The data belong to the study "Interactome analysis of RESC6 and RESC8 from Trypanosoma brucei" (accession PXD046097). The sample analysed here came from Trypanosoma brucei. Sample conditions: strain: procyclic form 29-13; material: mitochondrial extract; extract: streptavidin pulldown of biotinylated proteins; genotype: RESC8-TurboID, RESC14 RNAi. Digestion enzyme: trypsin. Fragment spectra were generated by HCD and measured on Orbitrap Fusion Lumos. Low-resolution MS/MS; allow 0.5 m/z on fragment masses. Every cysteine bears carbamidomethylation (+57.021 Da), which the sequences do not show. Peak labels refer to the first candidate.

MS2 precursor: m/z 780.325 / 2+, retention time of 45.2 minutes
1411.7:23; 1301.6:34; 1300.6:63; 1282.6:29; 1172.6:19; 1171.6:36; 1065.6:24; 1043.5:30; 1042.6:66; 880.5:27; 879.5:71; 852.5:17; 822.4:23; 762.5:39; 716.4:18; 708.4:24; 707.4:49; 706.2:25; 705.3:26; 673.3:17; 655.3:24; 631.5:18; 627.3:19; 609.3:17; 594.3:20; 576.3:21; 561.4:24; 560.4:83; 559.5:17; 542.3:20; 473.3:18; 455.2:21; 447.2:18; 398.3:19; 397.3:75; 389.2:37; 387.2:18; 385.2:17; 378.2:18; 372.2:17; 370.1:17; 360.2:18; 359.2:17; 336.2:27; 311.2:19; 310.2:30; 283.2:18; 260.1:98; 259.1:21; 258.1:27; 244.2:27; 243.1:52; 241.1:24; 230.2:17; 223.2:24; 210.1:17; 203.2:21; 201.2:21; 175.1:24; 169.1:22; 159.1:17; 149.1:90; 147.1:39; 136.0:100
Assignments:
147.1,y1+
310.2,y2+
397.3,y3+
560.4,y4+
707.4,y5+
822.4,y6+
879.5,y7+
1042.6,y8+
1171.6,y9+
1300.6,y10+
260.1,b2+
389.2,b3+
542.3,y4-H2O+
1282.6,y10-H2O+
1411.7,y11-NH3+
243.1,b2-NH3+
372.2,b3-NH3+
136.0,immonium Y
398.3,y3+ iso1
561.4,y4+ iso1
708.4,y5+ iso1
880.5,y7+ iso1
1043.5,y8+ iso1
1172.6,y9+ iso1
1301.6,y10+ iso1
Top candidate: MQEEYGDFYSYK
Certainty: almost certain
Modifications: none
Molecular formula: C71H94N14O24S
Explained intensity: 55%
Cleavages seen: 10 of 11
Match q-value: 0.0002
Precursor neutral mass: 1558.635 Da
Order taken from the database: M1-Q2